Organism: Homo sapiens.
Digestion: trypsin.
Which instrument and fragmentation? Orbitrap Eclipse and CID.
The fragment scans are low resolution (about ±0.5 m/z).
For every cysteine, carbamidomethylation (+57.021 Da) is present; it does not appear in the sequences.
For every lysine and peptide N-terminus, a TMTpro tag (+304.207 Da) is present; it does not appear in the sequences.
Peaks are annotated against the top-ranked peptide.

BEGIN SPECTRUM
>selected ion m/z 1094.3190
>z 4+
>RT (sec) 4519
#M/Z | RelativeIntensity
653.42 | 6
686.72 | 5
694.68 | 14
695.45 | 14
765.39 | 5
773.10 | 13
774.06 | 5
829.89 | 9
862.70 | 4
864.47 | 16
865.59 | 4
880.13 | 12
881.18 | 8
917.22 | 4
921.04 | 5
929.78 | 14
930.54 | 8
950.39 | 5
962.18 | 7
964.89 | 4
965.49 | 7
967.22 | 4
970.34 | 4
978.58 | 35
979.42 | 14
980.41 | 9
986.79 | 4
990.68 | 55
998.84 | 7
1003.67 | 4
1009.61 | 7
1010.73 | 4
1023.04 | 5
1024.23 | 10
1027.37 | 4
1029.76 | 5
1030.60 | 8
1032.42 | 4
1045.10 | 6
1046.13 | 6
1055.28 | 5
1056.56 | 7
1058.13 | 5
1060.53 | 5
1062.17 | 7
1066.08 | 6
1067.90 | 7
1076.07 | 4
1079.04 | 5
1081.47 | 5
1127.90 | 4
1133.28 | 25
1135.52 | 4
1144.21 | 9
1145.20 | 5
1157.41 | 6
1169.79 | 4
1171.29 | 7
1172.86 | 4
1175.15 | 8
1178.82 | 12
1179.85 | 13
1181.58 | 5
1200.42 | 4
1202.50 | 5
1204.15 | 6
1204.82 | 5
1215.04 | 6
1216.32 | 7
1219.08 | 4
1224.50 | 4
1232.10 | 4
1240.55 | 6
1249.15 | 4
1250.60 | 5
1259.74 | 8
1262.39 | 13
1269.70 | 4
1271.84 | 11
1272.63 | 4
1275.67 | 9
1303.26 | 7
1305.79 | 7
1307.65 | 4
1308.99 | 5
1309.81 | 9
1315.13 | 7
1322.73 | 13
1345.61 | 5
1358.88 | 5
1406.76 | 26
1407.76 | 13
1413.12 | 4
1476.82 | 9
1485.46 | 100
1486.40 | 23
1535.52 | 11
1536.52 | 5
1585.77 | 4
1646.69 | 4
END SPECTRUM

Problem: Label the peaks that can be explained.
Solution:
653.42 y3+
765.39 b4+
773.10 y8++
829.89 y9++
864.47 b5+
865.59 b5+ isotope
880.13 y10++
929.78 y11++
978.58 b6+
979.42 b6+ isotope
990.68 y22+++
1024.23 y23+++
1133.28 y26+++
1271.84 y18++
1305.79 b9+
1406.76 b10+
1407.76 b10+ isotope
1535.52 y23++

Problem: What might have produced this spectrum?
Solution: ETTEVNPETTPEVTNAALDEAVTIDNDKDTTK
ID confidence: 99%

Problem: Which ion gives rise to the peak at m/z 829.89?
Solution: m/z 829.89 is due to y9++, that is, the last 9 residues (IDNDKDTTK), charge 2+.

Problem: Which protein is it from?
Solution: Protein MGARP (MGARP, Q8TDB4), residues 167 to 198.